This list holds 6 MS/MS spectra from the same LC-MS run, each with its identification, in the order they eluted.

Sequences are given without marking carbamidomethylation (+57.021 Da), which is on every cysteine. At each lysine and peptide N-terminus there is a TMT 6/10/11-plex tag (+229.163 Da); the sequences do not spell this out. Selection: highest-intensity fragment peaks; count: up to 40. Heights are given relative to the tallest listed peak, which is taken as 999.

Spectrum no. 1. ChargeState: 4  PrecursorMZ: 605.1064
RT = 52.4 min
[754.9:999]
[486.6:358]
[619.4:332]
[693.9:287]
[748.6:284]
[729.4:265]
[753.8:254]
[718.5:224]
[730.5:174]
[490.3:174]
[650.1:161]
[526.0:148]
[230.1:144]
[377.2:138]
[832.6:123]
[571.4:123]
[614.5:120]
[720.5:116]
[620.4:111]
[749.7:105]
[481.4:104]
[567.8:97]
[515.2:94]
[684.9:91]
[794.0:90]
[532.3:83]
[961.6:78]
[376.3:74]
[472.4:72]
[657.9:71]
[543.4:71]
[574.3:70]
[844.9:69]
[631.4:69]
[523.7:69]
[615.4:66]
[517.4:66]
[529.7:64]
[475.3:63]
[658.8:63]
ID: FLEVNEAANKLVVSNRR
Probability: 0.99
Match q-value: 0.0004
Peaks accounted for: {"532.3": "y4", "631.4": "y5", "730.5": "y6", "657.9": "y9²⁺", "693.9": "y10²⁺", "729.4": "y11²⁺", "486.6": "y11³⁺", "794.0": "y12²⁺", "529.7": "y12³⁺", "567.8": "y13³⁺", "377.2": "b1", "490.3": "b2", "619.4": "b3", "718.5": "b4", "832.6": "b5", "961.6": "b6", "481.4": "b6²⁺", "748.6": "b16³⁺", "472.4": "b2-H2O", "543.4": "b8-H2O²⁺", "620.4": "b3 M+1"}

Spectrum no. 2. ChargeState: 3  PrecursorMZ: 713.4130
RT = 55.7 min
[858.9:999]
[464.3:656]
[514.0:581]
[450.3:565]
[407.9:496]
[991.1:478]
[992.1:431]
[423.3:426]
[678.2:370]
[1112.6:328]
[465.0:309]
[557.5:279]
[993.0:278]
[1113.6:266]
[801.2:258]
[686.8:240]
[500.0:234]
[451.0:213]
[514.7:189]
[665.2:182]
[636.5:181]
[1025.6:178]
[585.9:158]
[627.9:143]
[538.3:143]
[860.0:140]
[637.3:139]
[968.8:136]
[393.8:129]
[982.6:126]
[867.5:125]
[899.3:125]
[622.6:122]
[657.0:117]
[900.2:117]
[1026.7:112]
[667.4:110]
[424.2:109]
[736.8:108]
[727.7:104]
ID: LKNLVSGTTVEDTFR
Probability: 0.99
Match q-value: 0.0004; Protein: Elongation factor P (PECAL_4P20650, A0A8J2SQD9)
Peaks accounted for: {"423.3": "y3", "538.3": "y4", "667.4": "y5", "867.5": "y7", "1025.6": "y9", "1112.6": "y10", "407.9": "b3²⁺", "464.3": "b4²⁺", "585.9": "b7²⁺", "636.5": "b8²⁺", "736.8": "b10²⁺", "801.2": "b11²⁺", "858.9": "b12²⁺", "982.6": "b14²⁺", "727.7": "b10-H2O²⁺", "424.2": "y3 M+1", "1113.6": "y10 M+1"}

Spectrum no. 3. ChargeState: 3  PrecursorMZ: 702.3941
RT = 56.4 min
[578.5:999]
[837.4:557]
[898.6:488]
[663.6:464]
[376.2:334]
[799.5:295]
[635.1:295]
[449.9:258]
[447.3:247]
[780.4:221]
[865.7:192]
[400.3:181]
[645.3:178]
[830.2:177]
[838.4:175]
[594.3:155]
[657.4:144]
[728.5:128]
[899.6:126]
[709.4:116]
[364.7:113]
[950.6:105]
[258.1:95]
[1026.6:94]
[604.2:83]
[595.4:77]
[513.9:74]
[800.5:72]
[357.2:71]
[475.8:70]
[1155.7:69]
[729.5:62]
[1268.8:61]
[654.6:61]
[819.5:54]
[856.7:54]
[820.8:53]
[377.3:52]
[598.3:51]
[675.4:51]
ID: SIGAVAAVQELGADM[+15.9949]AK
Probability: 0.99
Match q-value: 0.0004
Peaks accounted for: {"376.2": "y1", "447.3": "y2", "594.3": "y3", "709.4": "y4", "780.4": "y5", "837.4": "y6", "950.6": "y7", "475.8": "y7²⁺", "604.2": "y9²⁺", "657.4": "b5", "728.5": "b6", "364.7": "b6²⁺", "799.5": "b7", "400.3": "b7²⁺", "898.6": "b8", "449.9": "b8²⁺", "1026.6": "b9", "513.9": "b9²⁺", "1155.7": "b10", "578.5": "b10²⁺", "1268.8": "b11", "635.1": "b11²⁺", "663.6": "b12²⁺", "830.2": "b15²⁺", "865.7": "b16²⁺", "819.5": "y6-H2O", "654.6": "b12-H2O²⁺", "820.8": "b15-H2O²⁺", "645.3": "y10-NH3²⁺ or y10-H2O²⁺", "377.3": "y1 M+1", "729.5": "b6 M+1", "800.5": "b7 M+1", "899.6": "b8 M+1"}

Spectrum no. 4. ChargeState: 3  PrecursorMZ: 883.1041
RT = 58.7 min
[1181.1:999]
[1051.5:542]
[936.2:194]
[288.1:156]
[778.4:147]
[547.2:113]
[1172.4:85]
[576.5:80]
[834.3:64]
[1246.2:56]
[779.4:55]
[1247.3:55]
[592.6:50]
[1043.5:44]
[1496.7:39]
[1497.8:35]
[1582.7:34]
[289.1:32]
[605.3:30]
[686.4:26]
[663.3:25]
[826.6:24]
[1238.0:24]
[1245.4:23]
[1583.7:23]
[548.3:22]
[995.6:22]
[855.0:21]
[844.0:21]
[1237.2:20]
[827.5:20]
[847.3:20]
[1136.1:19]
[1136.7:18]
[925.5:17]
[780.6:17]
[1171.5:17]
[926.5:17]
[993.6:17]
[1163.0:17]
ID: FTNADFSNGVVDRVSFDGSDLR
Probability: 0.99
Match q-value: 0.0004; Protein: Pentapeptide repeat-containing protein (PECAL_3P06640, A0A8J2SQC9)
Peaks accounted for: {"288.1": "y2", "547.2": "y5", "576.5": "y10²⁺", "663.3": "b4", "778.4": "b5", "925.5": "b6", "1496.7": "b12", "1237.2": "b21²⁺", "1172.4": "b20-NH3²⁺", "548.3": "y5 M+1", "779.4": "b5 M+1", "1497.8": "b12 M+1"}

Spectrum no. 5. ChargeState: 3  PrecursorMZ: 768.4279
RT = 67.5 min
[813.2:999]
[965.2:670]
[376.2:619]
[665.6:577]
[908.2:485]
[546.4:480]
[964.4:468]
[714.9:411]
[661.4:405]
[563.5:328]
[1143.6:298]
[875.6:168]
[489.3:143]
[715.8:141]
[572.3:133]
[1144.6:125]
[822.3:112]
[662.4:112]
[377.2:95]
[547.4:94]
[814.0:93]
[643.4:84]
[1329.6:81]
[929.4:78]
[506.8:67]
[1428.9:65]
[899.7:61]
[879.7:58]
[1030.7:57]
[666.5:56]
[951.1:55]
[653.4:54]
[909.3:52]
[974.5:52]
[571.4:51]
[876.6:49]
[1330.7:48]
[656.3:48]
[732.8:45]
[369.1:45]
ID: AAQADDGATLWVTIDGIK
Probability: 0.99
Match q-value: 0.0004; Protein: Uncharacterized protein (PECAL_1P30140, A0A8J2S6V4)
Peaks accounted for: {"376.2": "y1", "489.3": "y2", "546.4": "y3", "661.4": "y4", "875.6": "y6", "974.5": "y7", "571.4": "b4", "929.4": "b8", "572.3": "b10²⁺", "1329.6": "b11", "665.6": "b11²⁺", "714.9": "b12²⁺", "822.3": "b14²⁺", "908.2": "b16²⁺", "964.4": "b17²⁺", "643.4": "y4-H2O", "506.8": "b9-H2O²⁺", "563.5": "b10-H2O²⁺", "656.3": "b11-H2O²⁺", "813.2": "b14-H2O²⁺", "1143.6": "b10 or y8-NH3", "377.2": "y1 M+1", "547.4": "y3 M+1", "662.4": "y4 M+1", "876.6": "y6 M+1", "1330.7": "b11 M+1"}

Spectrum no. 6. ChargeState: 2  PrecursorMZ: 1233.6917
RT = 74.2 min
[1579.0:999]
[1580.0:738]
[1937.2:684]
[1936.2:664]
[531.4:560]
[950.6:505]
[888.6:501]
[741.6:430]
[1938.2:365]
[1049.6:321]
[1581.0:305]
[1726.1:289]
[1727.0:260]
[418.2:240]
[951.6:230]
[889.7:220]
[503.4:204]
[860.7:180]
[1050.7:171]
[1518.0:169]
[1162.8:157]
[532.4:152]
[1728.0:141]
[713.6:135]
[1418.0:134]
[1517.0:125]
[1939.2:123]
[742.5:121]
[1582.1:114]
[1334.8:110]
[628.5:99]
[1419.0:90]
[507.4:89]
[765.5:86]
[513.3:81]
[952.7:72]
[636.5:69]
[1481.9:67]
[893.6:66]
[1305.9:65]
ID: TSLPIFPFTAIVGQEEMK
Probability: 0.99
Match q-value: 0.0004; Protein: Magnesium chelatase (PCAL00307_LOCUS2124, A0A7S3ZL29)
Peaks accounted for: {"507.4": "y2", "636.5": "y3", "765.5": "y4", "893.6": "y5", "950.6": "y6", "1049.6": "y7", "1162.8": "y8", "1334.8": "y10", "1481.9": "y11", "1579.0": "y12", "1726.1": "y13", "1936.2": "y15", "418.2": "b2", "531.4": "b3", "628.5": "b4", "741.6": "b5", "888.6": "b6", "1418.0": "b11", "1517.0": "b12", "513.3": "b3-H2O", "503.4": "a3", "713.6": "a5", "860.7": "a6", "532.4": "b3 M+1", "742.5": "b5 M+1", "889.7": "b6 M+1", "951.6": "y6 M+1", "1050.7": "y7 M+1", "1419.0": "b11 M+1", "1580.0": "y12 M+1", "1727.0": "y13 M+1", "1937.2": "y15 M+1"}

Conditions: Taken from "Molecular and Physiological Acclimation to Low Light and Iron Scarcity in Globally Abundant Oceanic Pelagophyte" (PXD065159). Derived from Pelagomonas calceolata. Cell pellets lysed, proteins reduced, alkylated, trypsin digested, C18 desalted, TMT10plex labelled with pooled reference channels, five sets fractionated by high-pH C18 and analysed on an LTQ Orbitrap Velos. Sample details: strain: CCMP1756; material: cells; medium: Aquil synthetic seawater; mixed conditions: iron replete, deplete and resupply at high and low light, day and night, plus pooled reference; fraction: 9. The digestion used trypsin. Precursors were fragmented using CID; instrument: LTQ Orbitrap Velos. Fragments were measured at unit resolution, so match them within 0.5 m/z.